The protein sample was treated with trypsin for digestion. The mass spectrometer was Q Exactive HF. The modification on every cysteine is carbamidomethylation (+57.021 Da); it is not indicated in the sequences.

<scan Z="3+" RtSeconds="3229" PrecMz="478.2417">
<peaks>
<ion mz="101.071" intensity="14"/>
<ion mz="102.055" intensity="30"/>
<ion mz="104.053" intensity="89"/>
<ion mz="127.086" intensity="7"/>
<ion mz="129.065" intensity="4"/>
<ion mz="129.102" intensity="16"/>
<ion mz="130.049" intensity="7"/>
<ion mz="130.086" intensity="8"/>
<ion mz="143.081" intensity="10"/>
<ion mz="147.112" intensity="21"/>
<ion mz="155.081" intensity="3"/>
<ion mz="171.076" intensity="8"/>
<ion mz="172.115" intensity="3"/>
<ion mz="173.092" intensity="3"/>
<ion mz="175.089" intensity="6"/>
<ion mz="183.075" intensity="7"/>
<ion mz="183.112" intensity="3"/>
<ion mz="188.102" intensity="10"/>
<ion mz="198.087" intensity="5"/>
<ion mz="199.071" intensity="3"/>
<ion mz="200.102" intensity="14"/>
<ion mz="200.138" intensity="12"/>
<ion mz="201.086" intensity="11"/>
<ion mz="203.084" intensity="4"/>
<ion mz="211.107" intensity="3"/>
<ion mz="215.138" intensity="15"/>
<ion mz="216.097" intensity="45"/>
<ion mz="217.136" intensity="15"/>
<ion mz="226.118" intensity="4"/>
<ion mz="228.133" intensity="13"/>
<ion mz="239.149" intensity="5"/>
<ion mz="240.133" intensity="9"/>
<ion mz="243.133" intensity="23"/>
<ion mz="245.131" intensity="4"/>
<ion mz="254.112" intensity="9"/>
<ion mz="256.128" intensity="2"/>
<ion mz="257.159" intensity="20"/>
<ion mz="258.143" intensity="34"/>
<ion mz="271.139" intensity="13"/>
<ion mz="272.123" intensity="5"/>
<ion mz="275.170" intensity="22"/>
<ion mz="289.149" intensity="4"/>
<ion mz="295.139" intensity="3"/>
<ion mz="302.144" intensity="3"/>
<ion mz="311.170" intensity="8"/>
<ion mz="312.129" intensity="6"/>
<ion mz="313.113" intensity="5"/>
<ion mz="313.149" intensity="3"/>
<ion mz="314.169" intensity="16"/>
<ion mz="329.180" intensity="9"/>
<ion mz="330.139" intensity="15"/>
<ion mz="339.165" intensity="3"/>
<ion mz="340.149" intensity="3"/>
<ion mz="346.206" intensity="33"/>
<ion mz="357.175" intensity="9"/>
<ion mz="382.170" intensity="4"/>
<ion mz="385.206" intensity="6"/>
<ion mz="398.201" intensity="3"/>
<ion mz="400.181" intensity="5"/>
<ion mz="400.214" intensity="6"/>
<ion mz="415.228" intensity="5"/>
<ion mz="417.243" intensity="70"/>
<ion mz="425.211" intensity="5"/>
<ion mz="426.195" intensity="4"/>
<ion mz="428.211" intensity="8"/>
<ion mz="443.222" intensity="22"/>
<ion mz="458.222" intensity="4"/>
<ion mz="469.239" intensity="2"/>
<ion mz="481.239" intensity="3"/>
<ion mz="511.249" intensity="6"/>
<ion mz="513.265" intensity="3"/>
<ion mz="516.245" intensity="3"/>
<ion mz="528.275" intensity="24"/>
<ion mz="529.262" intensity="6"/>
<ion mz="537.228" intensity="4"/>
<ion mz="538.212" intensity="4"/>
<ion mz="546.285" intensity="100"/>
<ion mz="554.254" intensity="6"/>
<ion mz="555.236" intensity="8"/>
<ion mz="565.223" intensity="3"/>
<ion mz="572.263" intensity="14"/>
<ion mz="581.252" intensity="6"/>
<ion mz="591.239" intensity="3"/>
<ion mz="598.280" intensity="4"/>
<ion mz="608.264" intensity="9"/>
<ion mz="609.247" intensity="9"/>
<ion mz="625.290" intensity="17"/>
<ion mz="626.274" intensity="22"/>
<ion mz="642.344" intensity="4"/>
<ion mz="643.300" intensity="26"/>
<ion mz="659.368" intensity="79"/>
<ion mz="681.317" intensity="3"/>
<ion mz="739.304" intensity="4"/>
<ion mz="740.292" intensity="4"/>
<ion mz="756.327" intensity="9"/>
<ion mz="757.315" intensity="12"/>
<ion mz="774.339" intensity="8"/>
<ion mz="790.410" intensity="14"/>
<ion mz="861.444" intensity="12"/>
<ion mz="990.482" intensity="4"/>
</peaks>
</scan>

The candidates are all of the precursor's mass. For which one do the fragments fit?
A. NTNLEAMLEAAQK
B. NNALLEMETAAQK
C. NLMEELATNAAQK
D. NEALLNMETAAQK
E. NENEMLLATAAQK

Candidate A: NTNLEAMLEAAQK. How many b and y ions match? 15 for A, 4 for B, 5 for C, 5 for D and 4 for E.

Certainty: 0.99
Identified fragments:
ion	m/z
y1 +K	147.112
y2 +Q	275.170
y3 +A	346.206
y4 +A	417.243
y5 +E	546.285
y6 +L	659.368
y7 +M	790.410
y8 +A	861.444
y9 +E	990.482
b2 +NT	216.097
b3 +N	330.139
b4 +L	443.222
b5 +E	572.263
b6 +A	643.300
b7 +M	774.339
y1-H2O	129.102
y1-NH3	130.086
y2-H2O	257.159
y2-NH3	258.143
y3-NH3	329.180
y4-NH3	400.214
y5-H2O	528.275
y5-NH3	529.262
y6-NH3	642.344
b2-H2O	198.087
b2-NH3	199.071
b3-H2O	312.129
b3-NH3	313.113
b4-H2O	425.211
b4-NH3	426.195
b5-H2O	554.254
b5-NH3	555.236
b6-H2O	625.290
b6-NH3	626.274
b7-H2O	756.327
b7-NH3	757.315
a2	188.102
a3	302.144
a4	415.228
int AA	143.081
int EA-CO	173.092
int AM-CO	175.089
int EA-H2O	183.075
int AQ	200.102
int NL-CO	200.138
int EA	201.086
int AM	203.084
int LE-CO	215.138
int ML-CO	217.136
int NL	228.133
int LE	243.133
int ML	245.131
int EAA-H2O	254.112
int AAQ	271.139
int EAA	272.123
int LEA	314.169
int NLE-H2O	339.165
int NLE	357.175
int LEAA	385.206
int EAAQ	400.181
int NLEA	428.211
int TNLE	458.222
Q immonium	101.071
E immonium	102.055
M immonium	104.053